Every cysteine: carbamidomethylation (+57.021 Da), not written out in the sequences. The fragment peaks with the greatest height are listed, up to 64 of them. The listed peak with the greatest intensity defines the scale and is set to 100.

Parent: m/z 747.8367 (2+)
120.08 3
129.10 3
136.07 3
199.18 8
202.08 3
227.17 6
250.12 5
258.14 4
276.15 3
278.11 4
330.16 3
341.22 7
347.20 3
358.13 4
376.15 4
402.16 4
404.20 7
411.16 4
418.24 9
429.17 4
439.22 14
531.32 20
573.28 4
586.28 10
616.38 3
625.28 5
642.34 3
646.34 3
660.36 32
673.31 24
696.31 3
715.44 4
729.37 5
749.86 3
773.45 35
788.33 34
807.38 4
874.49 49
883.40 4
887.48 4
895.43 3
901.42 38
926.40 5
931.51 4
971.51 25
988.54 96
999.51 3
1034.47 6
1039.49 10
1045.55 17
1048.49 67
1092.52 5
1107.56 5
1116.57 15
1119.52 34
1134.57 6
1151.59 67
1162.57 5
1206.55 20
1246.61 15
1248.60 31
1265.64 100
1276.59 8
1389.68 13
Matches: {"SSNSAFLDSFYEK": "very high"}
Modifications: none; Mass error: -5.7 ppm; Matched intensity: 28%
Matched peaks: 120.08 (imm F), 129.10 (y1-H2O), 136.07 (imm Y), 258.14 (y2-H2O), 276.15 (y2), 358.13 (b4-H2O), 376.15 (b4), 429.17 (b5-H2O), 439.22 (y3), 586.28 (y4), 673.31 (y5), 788.33 (y6), 883.40 (y7-H2O), 901.42 (y7), 1048.49 (y8), 1119.52 (y9), 1206.55 (y10)

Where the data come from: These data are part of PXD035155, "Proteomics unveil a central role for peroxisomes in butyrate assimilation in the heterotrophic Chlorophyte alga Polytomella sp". The sample originates from Polytomella sp. SAG 198.80. Sample conditions: strain: SAG 198.80; material: cells; medium: HAP medium with acetate (1 gC/L); time: exponential growth phase. For digestion, trypsin was used. Acquisition was done on Q Exactive HF.